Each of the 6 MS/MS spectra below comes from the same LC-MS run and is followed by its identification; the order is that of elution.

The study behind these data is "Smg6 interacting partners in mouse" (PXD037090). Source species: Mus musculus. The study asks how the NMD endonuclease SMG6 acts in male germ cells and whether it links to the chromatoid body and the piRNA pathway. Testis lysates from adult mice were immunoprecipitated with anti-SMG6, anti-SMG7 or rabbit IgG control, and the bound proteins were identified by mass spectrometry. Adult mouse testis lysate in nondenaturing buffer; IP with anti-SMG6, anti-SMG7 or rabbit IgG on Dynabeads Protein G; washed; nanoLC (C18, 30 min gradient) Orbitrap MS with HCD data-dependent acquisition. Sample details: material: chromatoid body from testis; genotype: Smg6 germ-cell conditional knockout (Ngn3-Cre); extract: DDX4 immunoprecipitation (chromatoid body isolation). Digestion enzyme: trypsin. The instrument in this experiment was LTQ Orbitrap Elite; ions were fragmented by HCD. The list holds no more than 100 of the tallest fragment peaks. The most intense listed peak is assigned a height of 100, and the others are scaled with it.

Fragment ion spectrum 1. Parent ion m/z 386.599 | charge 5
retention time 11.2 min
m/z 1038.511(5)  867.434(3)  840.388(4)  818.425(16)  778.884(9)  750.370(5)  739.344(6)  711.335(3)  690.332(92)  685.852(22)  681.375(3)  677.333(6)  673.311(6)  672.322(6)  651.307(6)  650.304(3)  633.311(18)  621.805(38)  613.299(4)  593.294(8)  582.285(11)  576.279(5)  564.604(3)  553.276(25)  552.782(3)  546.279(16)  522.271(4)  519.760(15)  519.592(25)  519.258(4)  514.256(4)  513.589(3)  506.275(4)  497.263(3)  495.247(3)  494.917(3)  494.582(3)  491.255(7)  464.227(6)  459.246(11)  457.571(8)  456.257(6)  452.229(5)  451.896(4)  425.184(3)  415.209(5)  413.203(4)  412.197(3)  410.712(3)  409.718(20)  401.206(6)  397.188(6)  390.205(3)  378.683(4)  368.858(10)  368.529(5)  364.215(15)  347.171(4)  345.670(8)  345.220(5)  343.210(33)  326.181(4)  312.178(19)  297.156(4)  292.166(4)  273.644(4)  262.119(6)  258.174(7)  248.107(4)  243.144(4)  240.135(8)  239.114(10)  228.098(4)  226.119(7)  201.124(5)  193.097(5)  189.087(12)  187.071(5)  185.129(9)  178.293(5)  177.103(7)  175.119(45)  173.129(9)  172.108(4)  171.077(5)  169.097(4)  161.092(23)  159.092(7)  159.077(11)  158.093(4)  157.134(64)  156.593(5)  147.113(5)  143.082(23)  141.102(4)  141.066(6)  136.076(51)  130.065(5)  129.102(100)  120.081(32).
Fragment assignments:
y1: 175.119
y2: 312.178
y2²⁺: 156.593
y3: 459.246
y4: 546.279
y4²⁺: 273.644
y5: 633.311
y6: 690.332
y6²⁺: 345.670
y7: 818.425
y7²⁺: 409.718
y9: 1038.511
y9²⁺: 519.760
y10²⁺: 593.294
y11²⁺: 621.805
y12²⁺: 685.852
y12³⁺: 457.571
y13²⁺: 750.370
y14²⁺: 778.884
y14³⁺: 519.592
y15³⁺: 553.276
y16³⁺: 582.285
b2: 185.129
y1-NH3: 158.093
y6-H2O: 672.322
y6-NH3: 673.311
y7-NH3²⁺: 401.206
y12-NH3²⁺: 677.333
a2: 157.134
int TG-H2O: 141.066
int TG: 159.077
int ST-CO: 161.092
int ST-H2O: 171.077
int LS-CO: 173.129
int GE: 187.071
int ST: 189.087
int LS: 201.124
int GFG: 262.119
int YK: 292.166
int GFGY: 425.184
imm(F): 120.081
imm(Y): 136.076
Best match: ALSTGEKGFGYKGSSFHR (confidence 99%)
Calculated mass: 1927.9541 Da
Intensity explained: 62%
Observed mass: 1927.959 Da

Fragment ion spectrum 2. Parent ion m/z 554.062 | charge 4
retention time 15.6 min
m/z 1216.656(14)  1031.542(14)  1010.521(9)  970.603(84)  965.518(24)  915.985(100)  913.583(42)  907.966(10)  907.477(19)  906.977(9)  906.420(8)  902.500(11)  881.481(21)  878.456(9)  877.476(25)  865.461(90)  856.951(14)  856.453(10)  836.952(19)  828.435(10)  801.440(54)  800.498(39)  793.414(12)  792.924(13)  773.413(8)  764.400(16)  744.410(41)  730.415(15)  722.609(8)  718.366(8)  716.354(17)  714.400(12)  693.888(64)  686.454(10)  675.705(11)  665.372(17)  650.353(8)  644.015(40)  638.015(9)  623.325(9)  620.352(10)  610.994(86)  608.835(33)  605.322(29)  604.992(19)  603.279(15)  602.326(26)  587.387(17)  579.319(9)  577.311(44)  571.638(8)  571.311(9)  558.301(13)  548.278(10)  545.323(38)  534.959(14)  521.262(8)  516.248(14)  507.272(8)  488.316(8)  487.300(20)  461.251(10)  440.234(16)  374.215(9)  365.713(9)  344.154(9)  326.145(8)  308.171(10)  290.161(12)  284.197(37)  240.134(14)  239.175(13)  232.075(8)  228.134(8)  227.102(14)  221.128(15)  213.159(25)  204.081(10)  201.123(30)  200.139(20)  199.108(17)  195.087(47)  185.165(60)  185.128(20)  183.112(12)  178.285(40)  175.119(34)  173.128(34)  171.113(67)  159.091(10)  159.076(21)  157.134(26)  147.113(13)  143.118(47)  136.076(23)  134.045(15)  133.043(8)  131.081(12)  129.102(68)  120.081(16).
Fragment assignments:
y1: 175.119
y3: 374.215
y4: 487.300
y5: 602.326
y6: 730.415
y6²⁺: 365.713
y8: 902.500
y9: 1031.542
y11: 1216.656
y11²⁺: 608.835
y12²⁺: 665.372
y13²⁺: 693.888
y14²⁺: 744.410
y15²⁺: 801.440
y16²⁺: 836.952
y16³⁺: 558.301
y17²⁺: 865.461
y17³⁺: 577.311
y18²⁺: 915.985
y18³⁺: 610.994
y19²⁺: 965.518
y19³⁺: 644.015
b2: 171.113
b3: 284.197
y9-H2O²⁺: 507.272
y10-H2O²⁺: 571.311
y15-NH3²⁺: 792.924
y16-NH3²⁺: 828.435
y17-H2O²⁺: 856.453
y17-NH3²⁺: 856.951
y18-H2O²⁺: 906.977
y18-NH3²⁺: 907.477
a2: 143.118
int TG-CO: 131.081
int AI-CO: 157.134
int TG: 159.076
int VT-CO: 173.128
int VT-H2O: 183.112
int AI: 185.128
int IV-CO: 185.165
int AK: 200.139
int VT: 201.123
int IV: 213.159
int GIG: 228.134
int TGAN: 344.154
Best match: VAIVTGANTGIGKETAKDLAQR (confidence 99%)
Calculated mass: 2212.2175 Da
Intensity explained: 58%
Observed mass: 2212.219 Da

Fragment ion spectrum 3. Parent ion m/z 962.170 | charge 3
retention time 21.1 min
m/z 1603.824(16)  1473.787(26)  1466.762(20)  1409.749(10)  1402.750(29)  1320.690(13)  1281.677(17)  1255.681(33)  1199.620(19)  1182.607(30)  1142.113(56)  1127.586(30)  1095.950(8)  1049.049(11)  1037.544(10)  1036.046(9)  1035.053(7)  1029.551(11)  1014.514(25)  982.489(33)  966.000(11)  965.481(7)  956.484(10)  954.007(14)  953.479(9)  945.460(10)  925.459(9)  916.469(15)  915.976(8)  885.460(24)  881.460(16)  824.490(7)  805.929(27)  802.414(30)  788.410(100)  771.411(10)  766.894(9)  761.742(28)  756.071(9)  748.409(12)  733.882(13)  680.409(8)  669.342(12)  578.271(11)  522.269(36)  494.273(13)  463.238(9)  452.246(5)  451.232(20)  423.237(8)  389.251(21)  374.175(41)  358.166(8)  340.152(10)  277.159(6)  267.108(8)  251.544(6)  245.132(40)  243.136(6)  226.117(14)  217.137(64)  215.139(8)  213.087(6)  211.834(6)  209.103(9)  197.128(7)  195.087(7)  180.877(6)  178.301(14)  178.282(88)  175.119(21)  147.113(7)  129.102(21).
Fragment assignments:
y1: 175.119
y6: 578.271
y8: 788.410
y9: 925.459
y9²⁺: 463.238
y10: 982.489
y12: 1182.607
y15: 1409.749
y16: 1466.762
y16²⁺: 733.882
y19²⁺: 915.976
y21²⁺: 1029.551
y23²⁺: 1142.113
y24²⁺: 1199.620
y26²⁺: 1320.690
b2: 245.132
b3: 374.175
b11: 1281.677
b14²⁺: 766.894
b15: 1603.824
b15²⁺: 802.414
b20²⁺: 1049.049
b9-NH3: 1037.544
a2: 217.137
parent-NH3³⁺: 956.484
int HG: 195.087
int DP: 213.087
int LE-CO: 215.139
int PQ: 226.117
int LE: 243.136
int PQKVNI: 680.409
y19²⁺ isotope: 916.469
Best match: MLEIDPQKVNIHGGAVSLGHPIGMSGAR (confidence 99%)
Calculated mass: 2883.4848 Da
Intensity explained: 51%
Observed mass: 2883.488 Da

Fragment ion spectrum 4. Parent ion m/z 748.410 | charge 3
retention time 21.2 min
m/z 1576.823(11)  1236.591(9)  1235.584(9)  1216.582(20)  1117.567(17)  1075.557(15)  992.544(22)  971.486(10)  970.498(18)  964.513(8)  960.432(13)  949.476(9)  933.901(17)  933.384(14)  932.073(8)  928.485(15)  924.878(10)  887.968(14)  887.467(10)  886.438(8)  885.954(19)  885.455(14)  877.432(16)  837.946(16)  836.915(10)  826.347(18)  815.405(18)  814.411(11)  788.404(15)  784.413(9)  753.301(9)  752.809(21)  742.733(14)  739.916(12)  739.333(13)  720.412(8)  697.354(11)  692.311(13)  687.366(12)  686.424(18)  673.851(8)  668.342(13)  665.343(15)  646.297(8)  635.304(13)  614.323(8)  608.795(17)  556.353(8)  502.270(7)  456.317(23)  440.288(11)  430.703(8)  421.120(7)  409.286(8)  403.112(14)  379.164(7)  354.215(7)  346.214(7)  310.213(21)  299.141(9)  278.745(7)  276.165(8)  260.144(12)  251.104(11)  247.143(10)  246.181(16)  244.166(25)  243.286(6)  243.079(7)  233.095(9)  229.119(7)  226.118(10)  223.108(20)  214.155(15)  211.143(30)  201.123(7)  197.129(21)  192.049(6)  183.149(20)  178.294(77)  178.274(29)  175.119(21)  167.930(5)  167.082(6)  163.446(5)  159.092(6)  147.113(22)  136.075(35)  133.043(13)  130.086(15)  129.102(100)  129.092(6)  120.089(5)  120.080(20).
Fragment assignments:
y1: 175.119
y5: 635.304
y6: 692.311
y8: 877.432
y13: 1216.582
y13²⁺: 608.795
y14²⁺: 665.343
y16²⁺: 788.404
y17²⁺: 837.946
y18²⁺: 887.467
y20²⁺: 992.544
b2: 260.144
y8-NH3²⁺: 430.703
parent-NH3³⁺: 742.733
imm(F): 120.080
imm(C(cam)): 133.043
y18²⁺ isotope: 887.968
Best match: MKPLVVFVLGGPGAGKGTQC[Carbamidomethyl]AR (confidence 90%)
Calculated mass: 2242.2078 Da
Intensity explained: 19%
Observed mass: 2242.208 Da

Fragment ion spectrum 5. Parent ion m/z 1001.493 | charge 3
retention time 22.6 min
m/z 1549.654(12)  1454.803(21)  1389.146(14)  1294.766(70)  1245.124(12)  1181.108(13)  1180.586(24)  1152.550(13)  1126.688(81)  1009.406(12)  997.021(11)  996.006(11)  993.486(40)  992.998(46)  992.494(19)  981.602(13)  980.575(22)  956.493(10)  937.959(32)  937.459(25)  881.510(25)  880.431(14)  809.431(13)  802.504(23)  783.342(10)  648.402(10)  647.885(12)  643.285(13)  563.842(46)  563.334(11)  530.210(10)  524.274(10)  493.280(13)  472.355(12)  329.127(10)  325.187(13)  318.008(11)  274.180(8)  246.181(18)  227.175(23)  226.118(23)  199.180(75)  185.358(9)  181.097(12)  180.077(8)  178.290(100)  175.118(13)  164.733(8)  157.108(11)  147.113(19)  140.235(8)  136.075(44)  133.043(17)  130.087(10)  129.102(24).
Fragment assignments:
y1: 147.113
y2: 246.181
y4: 472.355
y7: 802.504
y10: 1126.688
y10²⁺: 563.842
y12: 1294.766
y12²⁺: 647.885
y13: 1454.803
y14²⁺: 809.431
y19²⁺: 996.006
y23²⁺: 1180.586
y24²⁺: 1245.124
b2: 227.175
b6: 643.285
y1-H2O: 129.102
y1-NH3: 130.087
a2: 199.180
int PQ: 226.118
int PQV: 325.187
int C[Carbamidomethyl]PA: 329.127
imm(C(cam)): 133.043
imm(Y): 136.075
Best match: LLDGDEGPNTGGMGAYC[Carbamidomethyl]PAPQVSKDLLVK (confidence 90%)
Calculated mass: 3001.4525 Da
Intensity explained: 52%
Observed mass: 3001.457 Da

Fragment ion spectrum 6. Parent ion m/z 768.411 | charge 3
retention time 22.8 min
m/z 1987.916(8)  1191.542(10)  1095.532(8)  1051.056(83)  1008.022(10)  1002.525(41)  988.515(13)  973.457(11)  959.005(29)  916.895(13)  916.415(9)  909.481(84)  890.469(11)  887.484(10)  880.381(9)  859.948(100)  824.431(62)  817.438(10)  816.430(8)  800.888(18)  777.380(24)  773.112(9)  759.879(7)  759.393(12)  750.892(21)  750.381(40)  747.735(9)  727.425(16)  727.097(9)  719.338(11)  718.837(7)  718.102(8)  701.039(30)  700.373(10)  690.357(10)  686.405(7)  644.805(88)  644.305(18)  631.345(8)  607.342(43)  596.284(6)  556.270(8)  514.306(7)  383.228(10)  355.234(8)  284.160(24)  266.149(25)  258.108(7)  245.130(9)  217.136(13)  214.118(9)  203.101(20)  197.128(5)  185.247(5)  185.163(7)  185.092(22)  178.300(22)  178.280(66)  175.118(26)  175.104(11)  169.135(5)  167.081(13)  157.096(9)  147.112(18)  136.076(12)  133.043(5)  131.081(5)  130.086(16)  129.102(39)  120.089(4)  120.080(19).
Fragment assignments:
y1: 175.118
y9²⁺: 514.306
y11²⁺: 607.342
y13²⁺: 700.373
y14²⁺: 750.892
y15²⁺: 824.431
y16²⁺: 859.948
y17²⁺: 909.481
y18²⁺: 959.005
y19²⁺: 1002.525
y20²⁺: 1051.056
y20³⁺: 701.039
b2: 203.101
b2-H2O: 185.092
a2: 175.104
int VG-CO: 129.102
int VG: 157.096
int PSV-H2O: 266.149
int PSV: 284.160
int PSVV: 383.228
imm(F): 120.080
Best match: TTPSVVAFTADGERLVGMPAKR (confidence 99%)
Calculated mass: 2302.2104 Da
Intensity explained: 52%
Observed mass: 2302.211 Da